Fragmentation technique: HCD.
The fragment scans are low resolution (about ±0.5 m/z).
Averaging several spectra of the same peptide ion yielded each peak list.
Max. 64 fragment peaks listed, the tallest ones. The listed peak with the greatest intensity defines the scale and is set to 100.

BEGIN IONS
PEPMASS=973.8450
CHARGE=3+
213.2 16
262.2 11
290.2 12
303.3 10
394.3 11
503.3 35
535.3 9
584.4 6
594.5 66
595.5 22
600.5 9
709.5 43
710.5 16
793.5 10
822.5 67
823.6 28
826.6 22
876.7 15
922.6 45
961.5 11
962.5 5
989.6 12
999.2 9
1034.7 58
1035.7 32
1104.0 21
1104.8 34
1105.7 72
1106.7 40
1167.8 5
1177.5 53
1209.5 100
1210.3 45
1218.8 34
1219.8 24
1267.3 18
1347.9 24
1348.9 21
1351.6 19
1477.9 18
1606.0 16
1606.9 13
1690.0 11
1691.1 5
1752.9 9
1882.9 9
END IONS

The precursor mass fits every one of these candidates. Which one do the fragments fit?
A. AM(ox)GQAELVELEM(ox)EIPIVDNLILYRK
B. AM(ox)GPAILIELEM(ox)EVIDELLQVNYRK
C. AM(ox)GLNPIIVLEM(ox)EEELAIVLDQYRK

C
Matched b and y fragment ions: 5 for A, 3 for B and 18 for C.

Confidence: 99%
Peak labels:
303.3  y2
594.5  y4
709.5  y5
822.5  y6
1034.7  y8
1105.7  y9
1218.8  y10
1347.9  y11
1606.0  y13
1752.9  y14
1104.0  y18^2
1209.5  y20^2
1351.6  y23^2
503.3  b5
600.5  b6
826.6  b8
1167.8  b11
584.4  b11^2
595.5  y4 13C
710.5  y5 13C
823.6  y6 13C
1035.7  y8 13C
1106.7  y9 13C
1219.8  y10 13C
1348.9  y11 13C
1606.9  y13 13C